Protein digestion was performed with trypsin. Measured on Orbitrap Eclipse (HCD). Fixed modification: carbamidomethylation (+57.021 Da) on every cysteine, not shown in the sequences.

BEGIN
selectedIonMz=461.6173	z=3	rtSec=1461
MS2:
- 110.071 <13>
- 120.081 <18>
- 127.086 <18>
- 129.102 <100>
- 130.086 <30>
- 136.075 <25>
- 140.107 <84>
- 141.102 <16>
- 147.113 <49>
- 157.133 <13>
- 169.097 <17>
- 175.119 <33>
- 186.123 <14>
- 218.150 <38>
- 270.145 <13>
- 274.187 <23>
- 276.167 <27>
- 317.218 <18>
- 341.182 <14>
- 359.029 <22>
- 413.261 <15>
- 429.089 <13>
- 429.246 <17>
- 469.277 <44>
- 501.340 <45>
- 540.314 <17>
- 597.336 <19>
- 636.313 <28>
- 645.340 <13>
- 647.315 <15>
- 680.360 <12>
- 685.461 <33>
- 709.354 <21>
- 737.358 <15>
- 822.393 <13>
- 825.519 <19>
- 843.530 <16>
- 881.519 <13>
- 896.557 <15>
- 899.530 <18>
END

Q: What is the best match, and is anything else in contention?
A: KPATAAGTK(prop)K(prop)VAK [fairly high, 90%]

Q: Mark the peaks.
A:
129.102,y1-18
130.086,y1-17
147.113,y1
218.150,y2
270.145,int. PAT
317.218,y3
341.182,b8-17^2
413.261,y7-18^2
469.277,b5
501.340,y4
540.314,b6
597.336,b7
685.461,y5
825.519,y7-18
843.530,y7
896.557,y8-18

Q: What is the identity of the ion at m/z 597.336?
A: m/z 597.336: b7, the first 7 residues (KPATAAG), charge 1+.

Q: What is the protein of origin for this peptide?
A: Histone H1.3 (H1-3, P16402, Homo sapiens), residues 161 to 173.

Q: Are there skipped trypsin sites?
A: No.

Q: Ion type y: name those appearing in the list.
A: y1, y2, y3, y4, y5 and y7.